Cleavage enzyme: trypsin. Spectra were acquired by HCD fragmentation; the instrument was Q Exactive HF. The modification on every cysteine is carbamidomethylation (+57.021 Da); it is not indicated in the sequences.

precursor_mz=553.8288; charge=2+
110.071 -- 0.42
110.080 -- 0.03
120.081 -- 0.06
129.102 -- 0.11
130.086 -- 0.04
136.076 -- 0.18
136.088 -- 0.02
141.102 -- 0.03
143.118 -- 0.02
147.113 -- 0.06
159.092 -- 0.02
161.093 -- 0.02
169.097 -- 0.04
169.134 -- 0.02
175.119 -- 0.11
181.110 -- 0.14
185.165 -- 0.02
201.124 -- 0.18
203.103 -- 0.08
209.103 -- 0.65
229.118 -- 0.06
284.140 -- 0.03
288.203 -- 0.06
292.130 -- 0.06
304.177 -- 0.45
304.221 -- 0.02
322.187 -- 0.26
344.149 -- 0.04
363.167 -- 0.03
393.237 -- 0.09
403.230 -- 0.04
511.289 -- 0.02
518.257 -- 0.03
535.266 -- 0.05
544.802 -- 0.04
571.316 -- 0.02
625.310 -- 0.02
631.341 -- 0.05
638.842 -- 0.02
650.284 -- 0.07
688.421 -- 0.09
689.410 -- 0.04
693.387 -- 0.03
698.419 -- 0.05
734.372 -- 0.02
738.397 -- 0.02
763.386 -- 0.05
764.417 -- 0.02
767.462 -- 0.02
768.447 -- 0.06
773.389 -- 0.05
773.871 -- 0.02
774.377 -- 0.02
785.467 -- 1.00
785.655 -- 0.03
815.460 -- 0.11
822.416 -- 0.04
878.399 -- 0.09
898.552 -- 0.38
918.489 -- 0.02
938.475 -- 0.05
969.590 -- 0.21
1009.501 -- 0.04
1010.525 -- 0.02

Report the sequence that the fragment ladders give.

The precursor appears at m/z 553.8288 with charge 2+; its neutral mass is 1105.643 Da.

y series, C-terminal end first, starting from the mass of water plus a proton (19.018):
y1 175.119: +156.101 = R
y2 288.203: +113.084 = L/I
y? 688.421: +400.218 = a stretch that the mass alone does not identify
y? 785.467: +97.046 = P
y? 898.552: +113.085 = L/I
y? 969.590: +71.038 = A
MH+ minus the last y ion: 137.06 = H

b ladder (N-terminus first), start = proton (1.007):
b2 209.103: +208.096 = a mass that would fit A + H
b3 322.187: +113.084 = L/I

Together the steps give HALP[gap 400.218]LR, with each open stretch written as its mass. Mass does not tell L from I, so L stands for either.

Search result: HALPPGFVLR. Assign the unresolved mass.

400.218: PGFV, 400.211 by calculation
Total: 1105.640 Da calculated, 1105.643 Da from the precursor.

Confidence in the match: confident, 99%
Peak identities: 110.07 -> Imm-H; 120.08 -> Imm-F; 175.12 -> y1; 181.11 -> a2; 209.10 -> b2; 288.20 -> y2; 304.18 -> b3-H2O; 322.19 -> b3; 393.24 -> y7^2; 688.42 -> y6; 768.45 -> y7-NH3; 785.47 -> y7; 898.55 -> y8; 969.59 -> y9
Likely co-fragmented peptide: YQAILDDLR [z=2] - 292.13 -> b2; 363.17 -> b3; 403.23 -> y3; 518.26 -> y4; 631.34 -> y5; 815.46 -> y7